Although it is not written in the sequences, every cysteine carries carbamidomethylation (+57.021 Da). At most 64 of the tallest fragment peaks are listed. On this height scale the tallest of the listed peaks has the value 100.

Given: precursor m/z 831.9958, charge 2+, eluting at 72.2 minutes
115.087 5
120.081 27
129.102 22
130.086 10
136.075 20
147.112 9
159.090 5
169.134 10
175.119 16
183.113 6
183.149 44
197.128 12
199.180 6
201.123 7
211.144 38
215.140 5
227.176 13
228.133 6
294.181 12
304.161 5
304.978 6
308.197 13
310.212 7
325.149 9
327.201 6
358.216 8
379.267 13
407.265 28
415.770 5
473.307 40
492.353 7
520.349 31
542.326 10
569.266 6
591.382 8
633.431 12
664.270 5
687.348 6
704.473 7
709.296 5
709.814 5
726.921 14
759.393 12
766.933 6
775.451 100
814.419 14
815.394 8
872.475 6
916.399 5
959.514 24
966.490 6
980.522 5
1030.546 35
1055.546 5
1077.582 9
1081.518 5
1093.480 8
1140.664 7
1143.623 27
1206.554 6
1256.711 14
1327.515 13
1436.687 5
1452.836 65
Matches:
  LPPVILASLGNDPTKK	firm
Mods: none
Precursor error: +3.3 ppm
Explained intensity: 73%
Backbone bonds with an ion: 11 of 15
Precursor neutral mass: 1661.977 Da
Residues the ladder does not order: G10-D12, P13-K15
Labelled peaks: 129.102 y1-H2O, 130.086 y1-NH3, 147.112 y1, 169.134 int. PV-CO, 183.113 int. SL-H2O, 183.149 a2, 197.128 int. PV, 199.180 int. IL-CO, 201.123 int. SL, 211.144 b2, 227.176 int. IL, 294.181 int. PPV, 308.197 b3, 310.212 int. PVI, 327.201 int. PTK, 379.267 a4, 407.265 b4, 473.307 y4, 492.353 a5, 520.349 b5, 591.382 int. PPVILA, 633.431 b6, 704.473 b7, 726.921 y14++, 759.393 y7, 766.933 y15-NH3++, 775.451 y15++, 872.475 y8, 959.514 y9, 1030.546 y10, 1143.623 y11, 1256.711 y12, 1452.836 y14

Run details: The protein sample was treated with trypsin for digestion. The mass spectrometer used was Q Exactive HF-X, with HCD as the fragmentation method.